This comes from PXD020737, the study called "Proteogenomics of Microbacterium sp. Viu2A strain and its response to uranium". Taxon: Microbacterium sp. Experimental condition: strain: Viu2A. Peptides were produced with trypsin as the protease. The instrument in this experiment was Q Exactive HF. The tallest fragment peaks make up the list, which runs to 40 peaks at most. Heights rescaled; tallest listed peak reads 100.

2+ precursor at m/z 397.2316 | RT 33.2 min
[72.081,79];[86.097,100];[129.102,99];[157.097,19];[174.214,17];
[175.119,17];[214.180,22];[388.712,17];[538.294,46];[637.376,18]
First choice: GVVTYVR (99%)
Theoretical neutral mass: 792.4494 Da
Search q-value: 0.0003
Observed mass: 792.449 Da
Order not fixed by the main ion series: G1-V2, T4-V6
Ions assigned:
72.081 imm V
129.102 a(2)
157.097 b(2)
175.119 y(1)
388.712 p-NH3^2
538.294 y(4)
637.376 y(5)